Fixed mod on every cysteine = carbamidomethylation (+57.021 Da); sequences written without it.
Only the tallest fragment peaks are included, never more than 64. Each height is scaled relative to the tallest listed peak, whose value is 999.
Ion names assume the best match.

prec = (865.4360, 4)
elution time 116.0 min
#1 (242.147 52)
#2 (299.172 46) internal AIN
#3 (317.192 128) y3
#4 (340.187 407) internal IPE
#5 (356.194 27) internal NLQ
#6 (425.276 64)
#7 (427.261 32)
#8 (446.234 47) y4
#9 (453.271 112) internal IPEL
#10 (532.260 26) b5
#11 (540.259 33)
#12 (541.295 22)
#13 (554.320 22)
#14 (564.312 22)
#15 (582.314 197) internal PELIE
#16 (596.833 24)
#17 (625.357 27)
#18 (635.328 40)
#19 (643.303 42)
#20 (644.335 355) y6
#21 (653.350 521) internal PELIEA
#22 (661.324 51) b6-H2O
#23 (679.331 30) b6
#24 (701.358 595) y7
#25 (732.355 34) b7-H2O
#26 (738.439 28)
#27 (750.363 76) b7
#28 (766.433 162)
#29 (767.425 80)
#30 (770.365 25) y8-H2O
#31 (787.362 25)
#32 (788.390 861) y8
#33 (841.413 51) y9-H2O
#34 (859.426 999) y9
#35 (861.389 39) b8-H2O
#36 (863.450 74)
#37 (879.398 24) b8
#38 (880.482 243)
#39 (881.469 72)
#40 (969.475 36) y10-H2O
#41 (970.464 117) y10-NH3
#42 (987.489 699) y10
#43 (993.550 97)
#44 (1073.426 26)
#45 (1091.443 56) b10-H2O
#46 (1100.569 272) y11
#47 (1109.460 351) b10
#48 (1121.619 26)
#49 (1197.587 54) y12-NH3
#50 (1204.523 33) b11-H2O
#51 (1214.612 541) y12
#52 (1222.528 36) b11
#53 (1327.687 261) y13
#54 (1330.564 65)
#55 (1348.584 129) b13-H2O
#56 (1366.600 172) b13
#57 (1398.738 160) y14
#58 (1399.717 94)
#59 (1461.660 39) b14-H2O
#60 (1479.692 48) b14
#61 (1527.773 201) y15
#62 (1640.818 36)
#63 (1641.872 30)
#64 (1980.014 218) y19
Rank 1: LTSETFAEDDLSGIPELIEAINLQASGPTEAAR
Match confidence: very high
Modified residues: none
Formula: C149H240N38O56
Calculated monoisotopic mass: 3457.7100 Da
Precursor mass error: +1.4 ppm
Explained intensity: 85%
Bond coverage: 20 of 32
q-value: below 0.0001
Taxon: Sordaria macrospora
Neutral mass: 3457.715 Da

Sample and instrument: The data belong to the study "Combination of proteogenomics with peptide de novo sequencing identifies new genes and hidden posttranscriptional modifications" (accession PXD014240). Biological source: Sordaria macrospora. Recorded for this sample: strain: R19027 (wild type); genotype: wild type; genome: PRJNA391581; material: mycelium; time: 7 days; medium: BMM liquid medium; method: trypsin digestion, pH 8. Proteolysis: trypsin.